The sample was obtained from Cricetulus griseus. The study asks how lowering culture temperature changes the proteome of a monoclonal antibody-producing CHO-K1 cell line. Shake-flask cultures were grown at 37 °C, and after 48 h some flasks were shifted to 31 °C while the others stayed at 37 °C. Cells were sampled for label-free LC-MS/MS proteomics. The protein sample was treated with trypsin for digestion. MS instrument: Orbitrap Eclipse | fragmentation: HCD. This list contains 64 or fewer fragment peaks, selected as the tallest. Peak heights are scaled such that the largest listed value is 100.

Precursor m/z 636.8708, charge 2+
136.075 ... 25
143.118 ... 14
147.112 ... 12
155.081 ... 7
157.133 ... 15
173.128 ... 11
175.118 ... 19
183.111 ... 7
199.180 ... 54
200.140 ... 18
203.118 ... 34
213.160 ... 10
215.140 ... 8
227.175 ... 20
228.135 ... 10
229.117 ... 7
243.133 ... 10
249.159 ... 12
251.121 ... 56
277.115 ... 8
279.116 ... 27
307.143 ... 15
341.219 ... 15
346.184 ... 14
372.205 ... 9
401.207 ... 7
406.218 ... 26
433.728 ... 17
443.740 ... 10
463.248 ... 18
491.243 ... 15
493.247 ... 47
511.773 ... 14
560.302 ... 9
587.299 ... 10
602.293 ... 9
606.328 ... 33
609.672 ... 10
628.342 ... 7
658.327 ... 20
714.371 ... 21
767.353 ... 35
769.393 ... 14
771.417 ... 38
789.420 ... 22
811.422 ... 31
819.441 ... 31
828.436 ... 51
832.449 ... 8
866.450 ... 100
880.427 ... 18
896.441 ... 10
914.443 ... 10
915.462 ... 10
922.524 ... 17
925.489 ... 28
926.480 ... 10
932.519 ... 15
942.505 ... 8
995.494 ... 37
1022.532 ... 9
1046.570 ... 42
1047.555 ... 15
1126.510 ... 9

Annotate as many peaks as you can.
y1 147.112, a2 199.180, b2 227.175, y2 307.143, b3 341.219, y3 406.218, y4 493.247, y5 606.328, y7 819.441, y8 932.519, y9 1046.570

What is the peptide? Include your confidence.
LININVLSVC[Carbamidomethyl]K (near certain)

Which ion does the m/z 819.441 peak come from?
Ion y7 is the peak at m/z 819.441: the last 7 residues (NVLSVCK), charge 1+.

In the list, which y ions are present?
y1, y2, y3, y4, y5, y7, y8 and y9.

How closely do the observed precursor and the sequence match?
Theoretical m/z 636.8708; mass error -0.1 ppm.

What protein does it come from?
Very-long-chain 3-oxoacyl-CoA reductase (Hsd17b12, G3HWX8), residues 157 to 167.